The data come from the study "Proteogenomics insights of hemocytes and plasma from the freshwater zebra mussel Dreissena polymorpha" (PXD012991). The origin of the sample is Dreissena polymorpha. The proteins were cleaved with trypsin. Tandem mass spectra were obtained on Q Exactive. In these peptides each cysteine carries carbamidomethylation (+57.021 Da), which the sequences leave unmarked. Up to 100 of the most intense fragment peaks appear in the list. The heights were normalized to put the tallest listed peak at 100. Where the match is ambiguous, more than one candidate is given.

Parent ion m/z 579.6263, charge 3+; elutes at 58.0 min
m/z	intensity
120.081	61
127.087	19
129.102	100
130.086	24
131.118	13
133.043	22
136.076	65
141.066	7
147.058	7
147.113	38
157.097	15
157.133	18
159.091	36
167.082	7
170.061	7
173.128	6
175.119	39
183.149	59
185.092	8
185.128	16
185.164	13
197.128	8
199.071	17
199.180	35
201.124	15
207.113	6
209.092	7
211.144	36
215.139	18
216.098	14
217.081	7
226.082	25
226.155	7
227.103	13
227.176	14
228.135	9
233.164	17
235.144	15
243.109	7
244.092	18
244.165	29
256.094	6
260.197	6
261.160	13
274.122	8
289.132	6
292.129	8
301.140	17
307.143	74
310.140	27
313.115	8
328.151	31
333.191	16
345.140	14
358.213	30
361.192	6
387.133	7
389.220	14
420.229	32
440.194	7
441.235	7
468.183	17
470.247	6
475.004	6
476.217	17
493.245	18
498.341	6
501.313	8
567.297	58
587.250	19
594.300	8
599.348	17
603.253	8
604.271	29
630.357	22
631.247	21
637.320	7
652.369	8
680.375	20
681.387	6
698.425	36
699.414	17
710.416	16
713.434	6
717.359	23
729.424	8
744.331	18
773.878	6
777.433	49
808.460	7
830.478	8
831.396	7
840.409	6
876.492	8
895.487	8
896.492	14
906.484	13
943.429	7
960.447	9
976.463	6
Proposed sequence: KMTDQINEPIFLCK
How sure: secure
Modifications: only the fixed ones
Molecular formula: C76H125N19O23S2
Calculated mass: 1735.8637 Da
Precursor neutral mass: 1735.857 Da
What each peak is:
| m/z | ion |
|---|---|
| 120.081 | imm. F |
| 129.102 | y1-H2O |
| 130.086 | y1-NH3 |
| 133.043 | imm. C(cam) |
| 147.113 | y1 |
| 289.132 | y2-H2O |
| 307.143 | y2 |
| 333.191 | a3 |
| 345.140 | internal-TDQ |
| 358.213 | internal-PIF |
| 361.192 | b3 |
| 389.220 | y6^2 |
| 420.229 | y3 |
| 476.217 | b4 |
| 567.297 | y4 |
| 587.250 | b5-NH3 |
| 604.271 | b5 |
| 680.375 | y5 |
| 717.359 | b6 |
| 777.433 | y6 |
| 831.396 | b7 |
| 906.484 | y7 |
| 943.429 | b8-NH3 |
| 960.447 | b8 |